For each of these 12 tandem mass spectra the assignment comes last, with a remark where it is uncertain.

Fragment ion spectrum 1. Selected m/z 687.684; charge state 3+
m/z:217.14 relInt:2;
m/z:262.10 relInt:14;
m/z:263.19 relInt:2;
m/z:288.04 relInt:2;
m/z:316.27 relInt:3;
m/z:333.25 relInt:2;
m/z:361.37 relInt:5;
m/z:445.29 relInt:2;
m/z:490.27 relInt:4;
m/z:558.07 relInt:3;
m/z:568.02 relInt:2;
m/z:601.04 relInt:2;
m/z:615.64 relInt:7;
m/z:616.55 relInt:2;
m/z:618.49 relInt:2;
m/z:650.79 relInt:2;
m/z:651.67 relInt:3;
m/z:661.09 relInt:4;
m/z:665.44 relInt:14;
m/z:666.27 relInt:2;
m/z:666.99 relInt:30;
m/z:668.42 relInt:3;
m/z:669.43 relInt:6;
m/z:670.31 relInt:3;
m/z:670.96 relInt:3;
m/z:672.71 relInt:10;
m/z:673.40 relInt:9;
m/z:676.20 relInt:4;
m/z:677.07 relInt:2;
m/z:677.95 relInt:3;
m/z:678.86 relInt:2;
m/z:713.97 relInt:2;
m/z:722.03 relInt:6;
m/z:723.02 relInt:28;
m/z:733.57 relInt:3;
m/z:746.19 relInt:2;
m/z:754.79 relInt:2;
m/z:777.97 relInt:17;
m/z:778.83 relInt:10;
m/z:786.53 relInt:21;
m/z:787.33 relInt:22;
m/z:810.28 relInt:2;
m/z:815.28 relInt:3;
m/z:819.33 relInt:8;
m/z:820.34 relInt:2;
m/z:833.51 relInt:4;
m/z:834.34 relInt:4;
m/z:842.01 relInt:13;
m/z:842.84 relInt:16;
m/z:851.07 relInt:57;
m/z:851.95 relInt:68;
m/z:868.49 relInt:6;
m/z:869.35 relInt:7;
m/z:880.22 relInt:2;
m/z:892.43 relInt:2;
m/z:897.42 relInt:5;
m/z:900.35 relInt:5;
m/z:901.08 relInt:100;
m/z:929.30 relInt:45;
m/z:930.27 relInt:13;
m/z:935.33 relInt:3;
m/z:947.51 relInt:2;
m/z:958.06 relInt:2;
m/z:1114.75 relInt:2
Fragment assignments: 868.49 y7+, 1114.75 y9+, 558.07 y9++, 786.53 y13++, 851.07 y14++, 900.35 y15++, 929.30 y16++, 262.10 b2+, 490.27 b4+, 947.51 b8+, 670.96 b11++, 958.06 b16++, 842.01 y14-H2O++
Possible peptides:
#1 (+57.02)-FGVEQDVDM(+15.99)VFASFIRK	70%
#2 none of these	30%

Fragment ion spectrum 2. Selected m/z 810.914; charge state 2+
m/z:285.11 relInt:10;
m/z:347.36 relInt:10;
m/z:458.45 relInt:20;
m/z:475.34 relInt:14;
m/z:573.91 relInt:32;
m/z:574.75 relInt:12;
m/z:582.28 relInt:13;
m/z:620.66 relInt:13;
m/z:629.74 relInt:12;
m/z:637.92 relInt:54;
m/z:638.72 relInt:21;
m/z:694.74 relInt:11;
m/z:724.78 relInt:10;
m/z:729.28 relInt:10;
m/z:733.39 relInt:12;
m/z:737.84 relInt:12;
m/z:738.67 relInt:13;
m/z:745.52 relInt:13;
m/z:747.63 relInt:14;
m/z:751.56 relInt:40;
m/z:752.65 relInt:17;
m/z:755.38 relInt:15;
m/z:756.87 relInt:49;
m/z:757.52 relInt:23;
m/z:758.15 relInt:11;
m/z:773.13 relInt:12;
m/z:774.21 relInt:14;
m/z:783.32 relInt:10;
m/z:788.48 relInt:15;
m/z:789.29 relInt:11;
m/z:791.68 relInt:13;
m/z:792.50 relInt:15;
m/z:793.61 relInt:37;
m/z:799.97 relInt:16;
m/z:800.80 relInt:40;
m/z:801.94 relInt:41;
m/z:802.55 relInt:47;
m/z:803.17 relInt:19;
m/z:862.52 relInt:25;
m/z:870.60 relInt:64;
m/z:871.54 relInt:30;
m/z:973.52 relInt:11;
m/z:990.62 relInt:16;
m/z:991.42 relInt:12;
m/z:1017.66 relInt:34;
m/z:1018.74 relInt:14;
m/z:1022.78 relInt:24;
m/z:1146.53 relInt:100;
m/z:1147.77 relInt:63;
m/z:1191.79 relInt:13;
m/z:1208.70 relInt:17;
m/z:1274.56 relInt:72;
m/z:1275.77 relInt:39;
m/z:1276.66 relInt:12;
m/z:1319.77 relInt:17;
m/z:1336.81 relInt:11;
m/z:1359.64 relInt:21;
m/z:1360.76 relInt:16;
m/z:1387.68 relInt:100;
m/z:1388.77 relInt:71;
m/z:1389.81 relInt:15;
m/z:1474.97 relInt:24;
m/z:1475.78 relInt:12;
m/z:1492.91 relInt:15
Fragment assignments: 347.36 y3+, 475.34 y4+, 751.56 y6+, 1022.78 y8+, 1208.70 y10+, 1336.81 y11+, 285.11 b2+, 755.38 b6+, 870.60 b7+, 1017.66 b8+, 1146.53 b9+, 573.91 b9++, 1274.56 b10+, 637.92 b10++, 1387.68 b11+, 1474.97 b12+, 458.45 y4-NH3+, 1191.79 y10-NH3+, 1319.77 y11-NH3+, 582.28 b5-NH3+, 801.94 prec-H2O++, 752.65 y6+ M+1, 871.54 b7+ M+1, 1018.74 b8+ M+1, 1388.77 b11+ M+1, 1475.78 b12+ M+1
Possible peptides:
#1 (+57.02)-VQQGERDFEQISK	65%
#2 none of these	35%

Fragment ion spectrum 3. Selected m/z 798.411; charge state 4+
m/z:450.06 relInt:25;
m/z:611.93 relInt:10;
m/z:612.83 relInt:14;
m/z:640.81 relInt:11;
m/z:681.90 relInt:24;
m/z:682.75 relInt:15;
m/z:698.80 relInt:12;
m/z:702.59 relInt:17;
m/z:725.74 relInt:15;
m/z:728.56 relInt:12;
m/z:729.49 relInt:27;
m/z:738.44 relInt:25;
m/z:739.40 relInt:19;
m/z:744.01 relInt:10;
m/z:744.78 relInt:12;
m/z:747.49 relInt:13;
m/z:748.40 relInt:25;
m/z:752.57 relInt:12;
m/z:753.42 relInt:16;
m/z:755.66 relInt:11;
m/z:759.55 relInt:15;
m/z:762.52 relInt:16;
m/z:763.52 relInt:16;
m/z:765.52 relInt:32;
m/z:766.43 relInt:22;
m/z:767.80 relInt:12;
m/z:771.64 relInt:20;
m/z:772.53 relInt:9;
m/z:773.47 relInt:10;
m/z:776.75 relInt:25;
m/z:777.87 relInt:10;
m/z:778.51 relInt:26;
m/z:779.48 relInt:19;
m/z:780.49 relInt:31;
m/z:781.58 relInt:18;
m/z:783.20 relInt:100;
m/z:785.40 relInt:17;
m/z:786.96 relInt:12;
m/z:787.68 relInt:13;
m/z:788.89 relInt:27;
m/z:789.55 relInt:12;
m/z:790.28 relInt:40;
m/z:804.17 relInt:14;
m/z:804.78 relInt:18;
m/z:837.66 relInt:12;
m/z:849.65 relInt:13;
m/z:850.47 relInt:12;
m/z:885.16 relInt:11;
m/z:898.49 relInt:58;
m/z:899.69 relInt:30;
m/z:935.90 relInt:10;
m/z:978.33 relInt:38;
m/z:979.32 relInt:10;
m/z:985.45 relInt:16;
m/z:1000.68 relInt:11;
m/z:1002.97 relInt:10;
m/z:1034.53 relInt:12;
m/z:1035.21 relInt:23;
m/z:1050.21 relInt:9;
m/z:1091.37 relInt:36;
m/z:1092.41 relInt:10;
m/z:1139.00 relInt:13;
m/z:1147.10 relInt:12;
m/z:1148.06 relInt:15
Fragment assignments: nothing assigned
Possible peptides: none found

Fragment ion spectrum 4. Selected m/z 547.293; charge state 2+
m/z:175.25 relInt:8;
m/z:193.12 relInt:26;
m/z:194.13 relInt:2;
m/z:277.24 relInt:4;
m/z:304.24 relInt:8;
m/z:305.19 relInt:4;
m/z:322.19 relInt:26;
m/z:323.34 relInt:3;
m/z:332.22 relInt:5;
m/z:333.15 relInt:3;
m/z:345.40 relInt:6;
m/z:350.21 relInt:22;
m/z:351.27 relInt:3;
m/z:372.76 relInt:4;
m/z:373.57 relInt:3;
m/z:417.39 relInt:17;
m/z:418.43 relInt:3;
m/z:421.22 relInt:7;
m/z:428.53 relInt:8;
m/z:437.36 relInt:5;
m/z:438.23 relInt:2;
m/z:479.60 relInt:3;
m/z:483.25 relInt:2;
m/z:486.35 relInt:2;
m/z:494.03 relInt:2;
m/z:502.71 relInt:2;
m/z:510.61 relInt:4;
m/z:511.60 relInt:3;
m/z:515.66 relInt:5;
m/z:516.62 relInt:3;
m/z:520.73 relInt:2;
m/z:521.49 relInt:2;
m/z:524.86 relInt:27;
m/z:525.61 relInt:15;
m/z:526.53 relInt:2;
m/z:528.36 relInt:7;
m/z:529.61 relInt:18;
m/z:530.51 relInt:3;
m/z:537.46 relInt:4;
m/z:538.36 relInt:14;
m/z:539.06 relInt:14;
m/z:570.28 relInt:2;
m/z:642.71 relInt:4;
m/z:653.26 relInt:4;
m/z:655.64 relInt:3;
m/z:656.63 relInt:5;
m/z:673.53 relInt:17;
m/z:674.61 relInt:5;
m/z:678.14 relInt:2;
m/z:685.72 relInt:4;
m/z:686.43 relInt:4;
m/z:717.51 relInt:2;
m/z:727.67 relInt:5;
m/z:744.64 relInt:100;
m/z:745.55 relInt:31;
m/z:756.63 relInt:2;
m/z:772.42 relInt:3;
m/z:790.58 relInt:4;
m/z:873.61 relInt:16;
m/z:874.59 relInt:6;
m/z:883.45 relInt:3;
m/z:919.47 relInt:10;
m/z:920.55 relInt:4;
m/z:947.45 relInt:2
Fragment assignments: 175.25 y1+, 304.24 y2+, 417.39 y3+, 673.53 y5+, 744.64 y6+, 873.61 y7+, 437.36 y7++, 350.21 b2+, 421.22 b3+, 790.58 b6+, 919.47 b7+, 428.53 y7-H2O++, 332.22 b2-H2O+, 772.42 b6-H2O+, 193.12 a1+, 322.19 a2+, 538.36 prec-H2O++, 351.27 b2+ M+1, 418.43 y3+ M+1, 674.61 y5+ M+1, 745.55 y6+ M+1, 874.59 y7+ M+1, 920.55 b7+ M+1
Possible peptides:
#1 (+57.02)-YEAQKLER	80%
#2 none of these	20%

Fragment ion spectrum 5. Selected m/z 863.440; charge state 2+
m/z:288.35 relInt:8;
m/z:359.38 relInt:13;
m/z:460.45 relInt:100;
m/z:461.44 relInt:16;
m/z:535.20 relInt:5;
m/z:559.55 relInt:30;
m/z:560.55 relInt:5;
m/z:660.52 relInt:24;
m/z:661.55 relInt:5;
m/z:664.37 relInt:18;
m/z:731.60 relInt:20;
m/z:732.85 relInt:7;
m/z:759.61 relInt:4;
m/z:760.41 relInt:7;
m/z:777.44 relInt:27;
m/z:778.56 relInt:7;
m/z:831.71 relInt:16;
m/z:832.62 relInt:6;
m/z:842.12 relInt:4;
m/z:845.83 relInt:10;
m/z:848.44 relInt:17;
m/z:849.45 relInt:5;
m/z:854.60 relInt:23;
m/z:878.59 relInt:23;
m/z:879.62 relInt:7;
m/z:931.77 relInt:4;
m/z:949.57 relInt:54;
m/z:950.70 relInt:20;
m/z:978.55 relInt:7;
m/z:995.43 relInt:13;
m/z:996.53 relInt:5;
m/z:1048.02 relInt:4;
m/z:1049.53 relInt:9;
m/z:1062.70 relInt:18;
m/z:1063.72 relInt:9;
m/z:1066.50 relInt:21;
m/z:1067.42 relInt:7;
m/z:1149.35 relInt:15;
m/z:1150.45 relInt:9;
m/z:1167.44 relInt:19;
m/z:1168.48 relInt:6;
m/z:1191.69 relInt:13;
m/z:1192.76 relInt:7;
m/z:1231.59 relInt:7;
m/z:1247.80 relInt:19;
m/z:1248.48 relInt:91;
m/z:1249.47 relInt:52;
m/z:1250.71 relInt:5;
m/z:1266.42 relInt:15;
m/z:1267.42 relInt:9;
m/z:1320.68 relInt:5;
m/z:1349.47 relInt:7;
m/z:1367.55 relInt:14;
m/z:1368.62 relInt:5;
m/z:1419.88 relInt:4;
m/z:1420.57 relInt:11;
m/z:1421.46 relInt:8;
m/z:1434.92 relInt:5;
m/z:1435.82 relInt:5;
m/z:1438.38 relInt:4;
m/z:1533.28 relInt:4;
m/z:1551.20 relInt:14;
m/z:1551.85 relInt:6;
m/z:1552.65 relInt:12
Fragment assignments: 288.35 y2+, 359.38 y3+, 460.45 y4+, 559.55 y5+, 660.52 y6+, 731.60 y7+, 878.59 y8+, 949.57 y9+, 1062.70 y10+, 1191.69 y11+, 1320.68 y12+, 1434.92 y13+, 535.20 b4+, 664.37 b5+, 777.44 b6+, 848.44 b7+, 995.43 b8+, 1066.50 b9+, 1167.44 b10+, 1551.85 b14+, 760.41 b6-NH3+, 978.55 b8-NH3+, 1049.53 b9-NH3+, 854.60 prec-H2O++, 461.44 y4+ M+1, 560.55 y5+ M+1, 661.55 y6+ M+1, 778.56 b6+ M+1, 849.45 b7+ M+1, 879.62 y8+ M+1, 950.70 y9+ M+1, 996.53 b8+ M+1, 1063.72 y10+ M+1, 1067.42 b9+ M+1, 1168.48 b10+ M+1, 1192.76 y11+ M+1, 1435.82 y13+ M+1
Possible peptides:
#1 (+57.02)-FSNEEIAM(+15.99)ATVTALR	75%
#2 none of these	25%

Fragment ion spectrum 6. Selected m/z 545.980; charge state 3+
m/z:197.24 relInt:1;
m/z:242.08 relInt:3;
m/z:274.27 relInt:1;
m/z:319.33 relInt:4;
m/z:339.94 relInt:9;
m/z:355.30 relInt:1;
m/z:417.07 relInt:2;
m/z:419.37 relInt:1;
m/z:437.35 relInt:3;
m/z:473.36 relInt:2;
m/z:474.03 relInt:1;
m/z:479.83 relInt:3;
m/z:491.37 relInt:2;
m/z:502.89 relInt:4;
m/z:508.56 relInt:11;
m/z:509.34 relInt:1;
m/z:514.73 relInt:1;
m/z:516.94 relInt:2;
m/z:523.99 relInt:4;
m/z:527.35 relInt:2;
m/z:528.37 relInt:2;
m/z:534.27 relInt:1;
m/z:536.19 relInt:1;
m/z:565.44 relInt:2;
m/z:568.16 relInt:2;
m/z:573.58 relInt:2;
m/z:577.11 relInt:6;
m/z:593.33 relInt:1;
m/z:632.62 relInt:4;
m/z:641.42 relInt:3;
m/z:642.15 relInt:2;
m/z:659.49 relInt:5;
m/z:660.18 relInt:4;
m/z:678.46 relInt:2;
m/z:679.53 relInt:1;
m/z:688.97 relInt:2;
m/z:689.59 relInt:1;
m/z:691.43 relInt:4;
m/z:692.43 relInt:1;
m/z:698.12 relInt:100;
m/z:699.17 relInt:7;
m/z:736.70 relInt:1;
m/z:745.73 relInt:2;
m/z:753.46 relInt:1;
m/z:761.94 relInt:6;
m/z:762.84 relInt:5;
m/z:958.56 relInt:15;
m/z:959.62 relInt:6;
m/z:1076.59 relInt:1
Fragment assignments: 319.33 y3+, 691.43 y7+, 958.56 y10+, 479.83 y10++, 577.11 y11++, 641.42 y12++, 698.12 y13++, 761.94 y14++, 678.46 b5+, 339.94 b5++, 659.49 b12++, 745.73 b14++, 688.97 y13-H2O++, 508.56 y14+++ or b9-NH3++, 679.53 b5+ M+1, 692.43 y7+ M+1, 959.62 y10+ M+1
Possible peptides:
#1 IKIEH(+57.02)PGLSIGDTAK	75%
#2 none of these	25%

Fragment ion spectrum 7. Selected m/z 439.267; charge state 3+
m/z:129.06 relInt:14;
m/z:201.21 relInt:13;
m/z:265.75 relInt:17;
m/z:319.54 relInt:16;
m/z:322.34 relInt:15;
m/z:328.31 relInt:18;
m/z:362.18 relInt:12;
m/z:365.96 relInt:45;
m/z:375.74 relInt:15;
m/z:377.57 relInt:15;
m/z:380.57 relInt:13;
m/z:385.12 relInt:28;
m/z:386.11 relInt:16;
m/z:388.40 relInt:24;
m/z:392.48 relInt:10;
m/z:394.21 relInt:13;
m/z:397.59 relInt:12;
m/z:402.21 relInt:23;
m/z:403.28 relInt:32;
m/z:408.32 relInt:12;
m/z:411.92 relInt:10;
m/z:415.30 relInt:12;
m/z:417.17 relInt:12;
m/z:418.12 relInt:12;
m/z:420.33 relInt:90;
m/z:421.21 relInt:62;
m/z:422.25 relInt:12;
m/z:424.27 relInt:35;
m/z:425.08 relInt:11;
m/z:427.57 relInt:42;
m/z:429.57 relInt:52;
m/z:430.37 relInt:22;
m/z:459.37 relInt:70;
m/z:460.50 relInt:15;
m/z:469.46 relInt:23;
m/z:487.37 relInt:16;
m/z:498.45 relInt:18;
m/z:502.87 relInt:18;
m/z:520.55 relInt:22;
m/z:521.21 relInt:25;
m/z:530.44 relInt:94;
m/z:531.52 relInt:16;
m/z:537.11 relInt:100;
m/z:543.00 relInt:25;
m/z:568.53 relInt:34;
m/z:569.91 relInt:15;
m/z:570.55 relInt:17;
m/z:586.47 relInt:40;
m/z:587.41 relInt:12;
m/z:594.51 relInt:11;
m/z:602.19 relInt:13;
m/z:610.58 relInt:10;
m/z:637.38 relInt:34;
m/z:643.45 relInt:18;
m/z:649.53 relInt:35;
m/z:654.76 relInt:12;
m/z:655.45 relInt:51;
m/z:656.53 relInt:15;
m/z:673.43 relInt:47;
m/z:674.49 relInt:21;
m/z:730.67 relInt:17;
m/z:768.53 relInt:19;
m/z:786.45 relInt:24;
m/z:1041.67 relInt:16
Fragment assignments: 388.40 y3+, 459.37 y4+, 530.44 y5+, 265.75 y5++, 643.45 y6+, 322.34 y6++, 730.67 y7+, 365.96 y7++, 415.30 y8++, 586.47 b5+, 673.43 b6+, 786.45 b7+, 429.57 b8++, 1041.67 b10+, 655.45 b6-H2O+, 328.31 b6-H2O++, 768.53 b7-H2O+, 420.33 b8-H2O++, 402.21 a3+, 487.37 b4+ or y10++, 460.50 y4+ M+1, 531.52 y5+ M+1, 587.41 b5+ M+1, 656.53 b6-H2O+ M+1, 674.49 b6+ M+1
Possible peptides:
#1 (+57.02)-ERSGVSLAALKK	60%
#2 E(+57.02)RSGVSLAALKK	5%
#3 none of these	35%

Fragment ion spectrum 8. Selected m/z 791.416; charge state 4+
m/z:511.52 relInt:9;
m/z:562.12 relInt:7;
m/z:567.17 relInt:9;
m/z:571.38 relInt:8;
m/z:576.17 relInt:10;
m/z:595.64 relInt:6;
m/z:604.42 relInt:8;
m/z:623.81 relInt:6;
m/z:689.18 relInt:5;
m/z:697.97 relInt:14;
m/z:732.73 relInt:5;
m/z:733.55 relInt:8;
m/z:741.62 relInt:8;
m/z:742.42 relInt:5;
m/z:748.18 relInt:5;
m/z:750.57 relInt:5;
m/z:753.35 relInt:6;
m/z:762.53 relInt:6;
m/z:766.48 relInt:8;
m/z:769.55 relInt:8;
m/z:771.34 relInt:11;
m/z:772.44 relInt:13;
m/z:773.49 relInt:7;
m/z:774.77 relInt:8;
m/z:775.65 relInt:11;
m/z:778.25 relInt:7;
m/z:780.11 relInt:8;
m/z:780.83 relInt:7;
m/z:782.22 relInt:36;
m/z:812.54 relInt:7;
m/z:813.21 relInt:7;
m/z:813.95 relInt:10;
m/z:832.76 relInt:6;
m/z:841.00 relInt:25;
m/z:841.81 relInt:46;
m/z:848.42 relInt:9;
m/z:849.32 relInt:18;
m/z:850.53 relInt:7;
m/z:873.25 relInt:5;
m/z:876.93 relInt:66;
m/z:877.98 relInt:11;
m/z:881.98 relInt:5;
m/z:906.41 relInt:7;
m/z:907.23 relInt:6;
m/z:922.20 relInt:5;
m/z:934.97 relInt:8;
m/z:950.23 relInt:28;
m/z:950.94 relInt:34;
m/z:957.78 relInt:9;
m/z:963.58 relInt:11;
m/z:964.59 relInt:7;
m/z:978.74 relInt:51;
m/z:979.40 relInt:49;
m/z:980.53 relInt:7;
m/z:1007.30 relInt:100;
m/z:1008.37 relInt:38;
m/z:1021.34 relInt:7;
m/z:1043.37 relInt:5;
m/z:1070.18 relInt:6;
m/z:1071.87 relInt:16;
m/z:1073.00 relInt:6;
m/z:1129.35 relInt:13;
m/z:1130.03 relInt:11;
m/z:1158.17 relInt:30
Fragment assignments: 841.00 y14++, 950.23 y16++, 978.74 y17++, 1007.30 y18++, 1071.87 y19++, 1129.35 y20++, 772.44 y21+++, 849.32 b8+, 906.41 b9+, 1021.34 b10+, 511.52 b10++, 604.42 b12++, 876.93 y15++ or y24+++
Possible peptides:
#1 YGKDATNVGDEGGFAPNILENKE(+57.02)ALELLK	10%
#2 YGKDATNVGDEGGFAPNILE(+57.02)NKEALELLK	10%
#3 YGKDATNVGDEGGFAPNILENKEALE(+57.02)LLK	10%
#4 none of these	70%

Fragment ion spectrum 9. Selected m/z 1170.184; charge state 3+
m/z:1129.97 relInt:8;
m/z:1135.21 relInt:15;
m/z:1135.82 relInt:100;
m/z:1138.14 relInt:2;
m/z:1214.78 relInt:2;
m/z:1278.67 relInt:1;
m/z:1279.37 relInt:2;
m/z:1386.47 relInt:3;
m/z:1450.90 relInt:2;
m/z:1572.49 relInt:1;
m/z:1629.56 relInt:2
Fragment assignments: 1129.97 y20-NH3++
Possible peptides:
#1 (+57.02)-DNLTLWTSDMQGDGEEQNKEALQDVEDENQ	30%
#2 none of these	70%

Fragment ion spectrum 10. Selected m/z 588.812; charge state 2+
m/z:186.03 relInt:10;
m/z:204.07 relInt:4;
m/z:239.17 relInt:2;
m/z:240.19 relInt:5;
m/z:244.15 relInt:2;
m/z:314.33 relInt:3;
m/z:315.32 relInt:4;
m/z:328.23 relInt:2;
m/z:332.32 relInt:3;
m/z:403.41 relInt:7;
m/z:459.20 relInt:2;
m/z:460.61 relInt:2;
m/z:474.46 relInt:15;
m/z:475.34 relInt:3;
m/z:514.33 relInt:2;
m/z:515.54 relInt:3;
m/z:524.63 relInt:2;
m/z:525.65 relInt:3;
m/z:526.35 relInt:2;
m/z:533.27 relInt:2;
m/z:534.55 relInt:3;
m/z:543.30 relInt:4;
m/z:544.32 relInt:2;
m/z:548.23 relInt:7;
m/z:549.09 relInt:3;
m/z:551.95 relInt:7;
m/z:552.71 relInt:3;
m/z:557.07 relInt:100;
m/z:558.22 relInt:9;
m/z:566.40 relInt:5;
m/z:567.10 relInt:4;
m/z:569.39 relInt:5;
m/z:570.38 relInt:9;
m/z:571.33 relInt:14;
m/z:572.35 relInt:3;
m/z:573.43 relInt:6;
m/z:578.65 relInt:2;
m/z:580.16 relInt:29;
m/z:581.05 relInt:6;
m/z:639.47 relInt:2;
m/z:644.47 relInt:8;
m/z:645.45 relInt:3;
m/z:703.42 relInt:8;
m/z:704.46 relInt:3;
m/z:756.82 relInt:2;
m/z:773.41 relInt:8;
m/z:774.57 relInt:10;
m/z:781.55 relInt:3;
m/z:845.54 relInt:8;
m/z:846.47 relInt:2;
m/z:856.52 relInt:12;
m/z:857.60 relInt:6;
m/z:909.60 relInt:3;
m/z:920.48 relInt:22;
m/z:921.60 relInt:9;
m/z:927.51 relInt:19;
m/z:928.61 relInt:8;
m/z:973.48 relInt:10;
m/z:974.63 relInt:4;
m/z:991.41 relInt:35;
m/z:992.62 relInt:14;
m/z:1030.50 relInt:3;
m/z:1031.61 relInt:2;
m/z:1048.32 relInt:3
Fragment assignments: 204.07 y2+, 332.32 y3+, 403.41 y4+, 474.46 y5+, 573.43 y6+, 644.47 y7+, 773.41 y8+, 920.48 y9+, 991.41 y10+, 186.03 b1+, 533.27 b4+, 703.42 b6+, 774.57 b7+, 845.54 b8+, 973.48 b9+, 1030.50 b10+, 315.32 y3-NH3+, 239.17 b2-H2O+, 240.19 b2-NH3+, 580.16 prec-H2O++, 475.34 y5+ M+1, 645.45 y7+ M+1, 704.46 b6+ M+1, 846.47 b8+ M+1, 921.60 y9+ M+1, 1031.61 b10+ M+1
Possible peptides:
#1 (+57.02)-KAM(+15.99)EAVAAQGK	70%
#2 none of these	30%

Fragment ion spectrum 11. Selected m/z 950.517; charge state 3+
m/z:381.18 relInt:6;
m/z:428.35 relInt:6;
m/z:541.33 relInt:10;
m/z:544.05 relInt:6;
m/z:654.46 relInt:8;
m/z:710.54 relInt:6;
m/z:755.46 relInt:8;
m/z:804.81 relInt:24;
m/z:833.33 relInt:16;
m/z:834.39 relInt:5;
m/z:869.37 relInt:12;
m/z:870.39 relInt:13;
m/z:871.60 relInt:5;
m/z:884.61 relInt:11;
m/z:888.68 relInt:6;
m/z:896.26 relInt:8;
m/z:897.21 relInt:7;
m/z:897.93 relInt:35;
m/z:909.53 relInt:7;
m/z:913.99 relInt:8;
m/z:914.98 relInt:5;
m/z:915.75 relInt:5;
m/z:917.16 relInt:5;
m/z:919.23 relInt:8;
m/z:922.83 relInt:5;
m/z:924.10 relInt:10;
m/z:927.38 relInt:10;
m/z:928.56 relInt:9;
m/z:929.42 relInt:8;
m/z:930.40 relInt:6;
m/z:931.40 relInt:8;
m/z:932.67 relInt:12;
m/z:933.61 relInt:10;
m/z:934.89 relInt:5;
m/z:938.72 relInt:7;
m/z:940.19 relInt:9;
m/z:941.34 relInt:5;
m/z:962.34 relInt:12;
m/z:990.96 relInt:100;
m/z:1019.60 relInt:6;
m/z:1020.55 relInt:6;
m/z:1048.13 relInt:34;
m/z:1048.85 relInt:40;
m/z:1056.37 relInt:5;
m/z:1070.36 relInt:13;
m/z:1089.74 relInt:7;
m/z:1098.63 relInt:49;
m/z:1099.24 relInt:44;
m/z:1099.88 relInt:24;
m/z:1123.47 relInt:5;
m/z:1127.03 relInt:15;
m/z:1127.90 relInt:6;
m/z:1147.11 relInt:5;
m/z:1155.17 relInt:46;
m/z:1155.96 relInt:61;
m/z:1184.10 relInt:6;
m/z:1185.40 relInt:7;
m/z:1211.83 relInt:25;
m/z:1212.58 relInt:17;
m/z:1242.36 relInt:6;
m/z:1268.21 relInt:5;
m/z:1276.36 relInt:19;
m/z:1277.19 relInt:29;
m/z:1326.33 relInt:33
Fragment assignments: 710.54 y7+, 833.33 y15++, 897.93 y16++, 962.34 y17++, 990.96 y18++, 1048.13 y19++, 1098.63 y20++, 1155.17 y21++, 1276.36 y23++, 541.33 b5+, 654.46 b6+, 755.46 b7+, 870.39 b8+, 927.38 b9+, 1056.37 b10+, 1185.40 b11+, 1070.36 b19++, 1099.24 b20++, 1211.83 y22++ or b22++
Possible peptides:
#1 AQVEIITDGEEPAE(+57.02)M(+15.99)IQVLGPKPALK	15%
#2 AQVEIITDGEE(+57.02)PAEM(+15.99)IQVLGPKPALK	10%
#3 AQVEIITDGE(+57.02)EPAEM(+15.99)IQVLGPKPALK	5%
#4 none of these	70%

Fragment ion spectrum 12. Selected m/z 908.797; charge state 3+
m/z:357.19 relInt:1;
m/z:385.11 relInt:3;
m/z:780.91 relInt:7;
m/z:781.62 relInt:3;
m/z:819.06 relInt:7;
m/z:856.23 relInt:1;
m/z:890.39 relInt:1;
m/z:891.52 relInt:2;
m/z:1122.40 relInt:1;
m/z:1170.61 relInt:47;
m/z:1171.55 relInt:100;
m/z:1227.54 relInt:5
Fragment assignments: 1170.61 y21++, 1227.54 y22++, 385.11 b4+
Possible peptides:
#1 TGLIPSNYVAEQAESIDNPLH(+57.02)EAAK	25%
#2 none of these	75%

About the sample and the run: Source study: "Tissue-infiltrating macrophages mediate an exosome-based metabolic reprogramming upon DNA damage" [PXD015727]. Derived from Mus musculus. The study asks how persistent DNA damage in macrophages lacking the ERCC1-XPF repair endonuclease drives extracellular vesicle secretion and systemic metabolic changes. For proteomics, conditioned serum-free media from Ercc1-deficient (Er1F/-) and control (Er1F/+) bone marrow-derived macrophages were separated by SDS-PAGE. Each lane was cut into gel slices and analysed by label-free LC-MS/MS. The peptides result from digestion with trypsin. Data were collected on LTQ Orbitrap. Fragment m/z values are accurate only to about 0.5.